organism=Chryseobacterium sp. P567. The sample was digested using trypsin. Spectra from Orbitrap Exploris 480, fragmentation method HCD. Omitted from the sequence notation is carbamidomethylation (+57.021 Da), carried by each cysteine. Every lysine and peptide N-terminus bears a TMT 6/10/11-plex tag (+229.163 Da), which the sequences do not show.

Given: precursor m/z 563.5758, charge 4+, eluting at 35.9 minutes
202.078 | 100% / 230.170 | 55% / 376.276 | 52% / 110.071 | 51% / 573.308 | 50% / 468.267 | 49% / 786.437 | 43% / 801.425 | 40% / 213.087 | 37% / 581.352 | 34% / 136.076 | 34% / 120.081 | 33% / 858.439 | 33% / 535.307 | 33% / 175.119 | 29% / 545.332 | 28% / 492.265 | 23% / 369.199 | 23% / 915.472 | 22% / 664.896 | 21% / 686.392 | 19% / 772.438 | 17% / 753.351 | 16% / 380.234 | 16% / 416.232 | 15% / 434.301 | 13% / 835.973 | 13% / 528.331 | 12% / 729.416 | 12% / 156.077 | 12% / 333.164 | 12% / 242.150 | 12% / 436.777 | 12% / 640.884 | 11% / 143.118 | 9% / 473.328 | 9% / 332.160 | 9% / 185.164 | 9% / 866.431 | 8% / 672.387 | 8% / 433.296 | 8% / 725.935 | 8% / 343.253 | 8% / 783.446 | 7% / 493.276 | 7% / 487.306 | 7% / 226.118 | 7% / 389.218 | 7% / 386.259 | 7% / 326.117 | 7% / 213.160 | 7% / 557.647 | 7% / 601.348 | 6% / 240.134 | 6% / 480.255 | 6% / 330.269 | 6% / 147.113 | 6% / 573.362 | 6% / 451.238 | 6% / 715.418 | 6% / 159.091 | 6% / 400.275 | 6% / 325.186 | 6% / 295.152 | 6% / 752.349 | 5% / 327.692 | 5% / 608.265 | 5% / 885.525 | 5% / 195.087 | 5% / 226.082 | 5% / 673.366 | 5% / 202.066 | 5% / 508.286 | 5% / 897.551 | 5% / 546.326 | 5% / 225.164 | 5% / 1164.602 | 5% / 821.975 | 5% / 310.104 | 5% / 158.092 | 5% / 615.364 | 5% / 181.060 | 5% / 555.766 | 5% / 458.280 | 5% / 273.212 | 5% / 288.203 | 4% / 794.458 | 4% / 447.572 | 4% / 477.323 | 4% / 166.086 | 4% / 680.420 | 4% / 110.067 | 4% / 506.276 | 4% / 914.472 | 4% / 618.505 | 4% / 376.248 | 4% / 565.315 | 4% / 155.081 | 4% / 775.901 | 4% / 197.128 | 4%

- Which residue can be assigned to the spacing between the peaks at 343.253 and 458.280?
  The gap is 115.027, which matches aspartate (D), residue mass 115.027.

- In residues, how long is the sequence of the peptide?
  It contains 16 residues.

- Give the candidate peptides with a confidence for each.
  {"IDDLN[+0.9840]GLKENVIVGHR": "99%"}

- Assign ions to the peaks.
  imm. H (110.071), y1-17 (158.092), y1 (175.119), whole tag (230.170), y2-17 (295.152), b1 (343.253), y3 (369.199), y7-17(2+) (389.218), y4-17 (451.238), b2 (458.280), y4 (468.267), b3 (573.308), y5 (581.352), KEN internal (601.348), y9(2+) (640.884), b8(2+) (664.896), y6 (680.420), b4 (686.392), y11(2+) (725.935), b9(2+) (729.416), y12(2+) (783.446), b10(2+) (786.437), y7 (794.458), b5 (801.425), b11(2+) (835.973), b6 (858.439)

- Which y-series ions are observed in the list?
  y1, y3, y4, y5, y6, y7, y9, y11 and y12.